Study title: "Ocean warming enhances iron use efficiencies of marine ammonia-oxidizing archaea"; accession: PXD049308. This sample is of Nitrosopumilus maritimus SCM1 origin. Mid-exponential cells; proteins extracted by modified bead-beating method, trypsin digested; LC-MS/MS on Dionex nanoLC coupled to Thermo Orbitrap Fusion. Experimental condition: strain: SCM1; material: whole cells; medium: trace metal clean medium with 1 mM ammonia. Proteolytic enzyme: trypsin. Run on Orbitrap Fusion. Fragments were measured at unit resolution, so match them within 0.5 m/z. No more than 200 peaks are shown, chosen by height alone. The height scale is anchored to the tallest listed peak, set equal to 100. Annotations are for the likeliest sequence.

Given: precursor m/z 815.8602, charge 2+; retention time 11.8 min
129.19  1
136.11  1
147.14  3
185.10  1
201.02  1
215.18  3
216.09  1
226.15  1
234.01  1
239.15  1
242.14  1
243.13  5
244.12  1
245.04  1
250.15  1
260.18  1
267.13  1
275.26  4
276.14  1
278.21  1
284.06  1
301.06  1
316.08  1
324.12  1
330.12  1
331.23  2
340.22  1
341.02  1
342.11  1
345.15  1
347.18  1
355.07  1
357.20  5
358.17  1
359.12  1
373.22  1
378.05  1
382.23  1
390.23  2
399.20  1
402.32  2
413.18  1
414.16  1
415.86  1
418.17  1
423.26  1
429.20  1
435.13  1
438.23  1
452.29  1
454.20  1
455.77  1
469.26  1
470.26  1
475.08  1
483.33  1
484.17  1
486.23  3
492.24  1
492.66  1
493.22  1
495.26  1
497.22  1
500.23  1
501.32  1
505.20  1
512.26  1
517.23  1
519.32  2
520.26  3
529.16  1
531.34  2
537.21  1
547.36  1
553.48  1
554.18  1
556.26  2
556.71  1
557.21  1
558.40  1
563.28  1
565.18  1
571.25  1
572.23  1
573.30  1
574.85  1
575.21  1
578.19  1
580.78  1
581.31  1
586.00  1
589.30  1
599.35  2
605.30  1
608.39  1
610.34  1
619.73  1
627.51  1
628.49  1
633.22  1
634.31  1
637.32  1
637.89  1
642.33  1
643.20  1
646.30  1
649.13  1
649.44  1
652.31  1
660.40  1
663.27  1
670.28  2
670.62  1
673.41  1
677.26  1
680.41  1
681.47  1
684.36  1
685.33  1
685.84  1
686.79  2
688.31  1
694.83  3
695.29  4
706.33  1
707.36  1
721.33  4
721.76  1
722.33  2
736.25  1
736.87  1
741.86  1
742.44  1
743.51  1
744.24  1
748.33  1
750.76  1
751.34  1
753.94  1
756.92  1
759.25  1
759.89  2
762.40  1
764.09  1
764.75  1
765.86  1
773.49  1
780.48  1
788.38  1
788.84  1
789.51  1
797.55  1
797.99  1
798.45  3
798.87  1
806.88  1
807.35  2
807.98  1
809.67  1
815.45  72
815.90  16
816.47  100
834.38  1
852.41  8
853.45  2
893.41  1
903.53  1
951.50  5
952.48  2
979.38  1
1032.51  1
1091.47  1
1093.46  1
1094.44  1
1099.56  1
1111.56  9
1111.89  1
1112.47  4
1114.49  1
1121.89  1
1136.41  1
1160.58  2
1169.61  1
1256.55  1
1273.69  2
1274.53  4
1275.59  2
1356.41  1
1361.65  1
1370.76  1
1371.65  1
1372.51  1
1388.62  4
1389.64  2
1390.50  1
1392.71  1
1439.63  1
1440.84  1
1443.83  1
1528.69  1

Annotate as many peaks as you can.
136.11 = immonium Y | 147.14 = y(1) | 215.18 = a(2) | 243.13 = b(2) | 275.26 = y(2) | 340.22 = b(3)-17 | 357.20 = b(3) | 358.17 = b(3)+i | 373.22 = y(3)-17 | 390.23 = y(3) | 492.24 = a(4) | 501.32 = y(4)-18 | 519.32 = y(4) | 520.26 = b(4) | 556.26 = y(9)^2 | 634.31 = y(5) | 652.31 = a(5) | 663.27 = b(5)-17 | 680.41 = b(5) | 695.29 = y(11)^2 | 721.33 = y(6) | 762.40 = b(6)-17 | 806.88 = precursor-18^2 | 834.38 = y(7)-18 | 852.41 = y(7) | 853.45 = y(7)+i | 893.41 = b(7)-17 | 951.50 = y(8) | 952.48 = y(8)+i | 979.38 = b(8)-18 | 1093.46 = y(9)-18 | 1111.56 = y(9) | 1256.55 = y(10)-18 | 1274.53 = y(10) | 1275.59 = y(10)+i | 1388.62 = y(11) | 1389.64 = y(11)+i

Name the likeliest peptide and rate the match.
LENYC[Carbamidomethyl]VMSDEDKK (secure, 99%)

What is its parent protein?
Periplasmic ligand-binding sensor protein (Nmar_0363, A9A475), residues 238 to 250.